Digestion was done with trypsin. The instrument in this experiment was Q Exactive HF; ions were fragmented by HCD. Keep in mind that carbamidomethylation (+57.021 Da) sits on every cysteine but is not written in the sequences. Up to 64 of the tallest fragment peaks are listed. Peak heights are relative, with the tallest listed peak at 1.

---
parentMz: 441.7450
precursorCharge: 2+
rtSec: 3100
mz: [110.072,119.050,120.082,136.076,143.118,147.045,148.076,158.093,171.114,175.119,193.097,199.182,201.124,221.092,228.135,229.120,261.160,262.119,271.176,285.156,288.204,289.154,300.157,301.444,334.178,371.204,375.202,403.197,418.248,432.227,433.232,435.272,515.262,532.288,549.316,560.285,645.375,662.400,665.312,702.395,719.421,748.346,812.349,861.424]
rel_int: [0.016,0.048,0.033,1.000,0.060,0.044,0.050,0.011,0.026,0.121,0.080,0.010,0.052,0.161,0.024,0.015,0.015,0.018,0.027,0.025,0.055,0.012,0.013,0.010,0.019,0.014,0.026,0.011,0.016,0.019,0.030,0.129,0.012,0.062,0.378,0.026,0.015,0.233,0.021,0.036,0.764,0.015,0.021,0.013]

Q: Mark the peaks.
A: 136.08 is immonium Y; 719.42 is y6; 549.32 is y4; 662.40 is y5; 221.09 is b2; 435.27 is y3; 175.12 is y1; 193.10 is a2; 532.29 is y4-NH3; 143.12 is int(GL-CO); 288.20 is y2; 702.40 is y6-NH3; 120.08 is immonium F; 433.23 is parent-NH3^2; 271.18 is y2-NH3; 375.20 is int(LNF); 171.11 is int(GL); 285.16 is int(GLN); 228.14 is int(LN); 432.23 is int(GLNF); 334.18 is b3; 262.12 is int(NF); 418.25 is y3-NH3; 261.16 is int(FI); 645.38 is y5-NH3; 158.09 is y1-NH3

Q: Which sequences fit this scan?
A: YGLNFIR [99%]

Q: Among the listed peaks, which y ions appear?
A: y1, y2, y3, y4, y5 and y6.

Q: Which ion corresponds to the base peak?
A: At m/z 136.076: immonium Y, corresponding to the immonium ion of tyrosine.

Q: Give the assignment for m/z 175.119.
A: m/z 175.119: y1, the last residue (R), charge 1+.